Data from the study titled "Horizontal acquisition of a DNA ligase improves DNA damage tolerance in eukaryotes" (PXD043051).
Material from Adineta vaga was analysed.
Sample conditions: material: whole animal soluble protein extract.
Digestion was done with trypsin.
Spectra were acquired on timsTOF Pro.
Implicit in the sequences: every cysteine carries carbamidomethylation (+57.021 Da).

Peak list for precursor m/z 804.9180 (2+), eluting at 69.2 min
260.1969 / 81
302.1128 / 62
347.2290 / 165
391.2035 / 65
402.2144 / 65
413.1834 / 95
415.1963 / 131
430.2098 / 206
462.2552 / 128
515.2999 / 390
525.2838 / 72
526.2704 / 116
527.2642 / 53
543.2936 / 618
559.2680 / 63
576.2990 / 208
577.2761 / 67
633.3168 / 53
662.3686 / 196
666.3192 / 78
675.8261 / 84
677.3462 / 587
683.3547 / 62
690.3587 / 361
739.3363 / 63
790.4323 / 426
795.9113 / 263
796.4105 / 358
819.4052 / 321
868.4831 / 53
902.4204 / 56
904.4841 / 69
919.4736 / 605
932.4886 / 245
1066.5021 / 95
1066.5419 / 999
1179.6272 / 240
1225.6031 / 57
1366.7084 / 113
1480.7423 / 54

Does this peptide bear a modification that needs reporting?
Modifications to report: none.

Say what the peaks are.
260.20 y2 +IK | 347.23 y3 +S | 462.26 y4 +D | 576.30 y5 +N | 677.35 y6 +T | 790.43 y7 +I | 919.47 y8 +E | 1066.54 y9 +F | 1179.63 y10 +I | 683.35 y11^2 +W | 1480.74 y12 +D | 430.21 b3 +KDW | 543.29 b4 +I | 690.36 b5 +F | 819.41 b6 +E | 932.49 b7 +I | 559.27 y5-NH3 | 413.18 b3-NH3 | 525.28 b4-H2O | 526.27 b4-NH3 | 666.32 b11-H2O^2 | 402.21 a3 | 515.30 a4 | 662.37 a5 | 795.91 p-H2O^2 | 796.41 p-NH3^2 | 302.11 internal DW | 415.20 internal DWI

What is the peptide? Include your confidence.
KDWIFEITNDSIK (99%)